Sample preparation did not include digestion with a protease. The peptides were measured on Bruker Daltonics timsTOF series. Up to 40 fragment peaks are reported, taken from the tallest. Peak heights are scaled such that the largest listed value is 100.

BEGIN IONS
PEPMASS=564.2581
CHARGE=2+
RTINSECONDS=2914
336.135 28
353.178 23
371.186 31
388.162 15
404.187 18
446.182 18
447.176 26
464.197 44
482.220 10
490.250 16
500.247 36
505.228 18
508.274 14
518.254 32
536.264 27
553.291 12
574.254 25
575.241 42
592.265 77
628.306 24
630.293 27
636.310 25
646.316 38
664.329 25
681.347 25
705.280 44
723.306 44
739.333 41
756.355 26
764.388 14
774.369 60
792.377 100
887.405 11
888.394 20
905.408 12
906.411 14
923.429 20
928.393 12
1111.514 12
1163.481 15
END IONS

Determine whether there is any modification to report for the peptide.
Negative.

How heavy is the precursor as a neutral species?
Neutral mass: 1126.502 Da; formula: (m/z − 1.00728) × 2.

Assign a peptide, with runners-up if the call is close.
SLSTFQQMW (prob. 99%)

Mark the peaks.
792.377 b7 | 592.265 y4 | 774.369 b7-H2O | 464.197 y3 | 575.241 y4-NH3 | 739.333 y5 | 646.316 b6-H2O | 518.254 b5-H2O | 371.186 b4-H2O | 336.135 y2 | 536.264 b5 | 447.176 y3-NH3 | 664.329 b6 | 923.429 b8 | 404.187 FQQ internal | 446.182 y3-H2O | 388.162 QQM internal | 906.411 b8-NH3 | 508.274 a5 | 764.388 a7 | 905.408 b8-H2O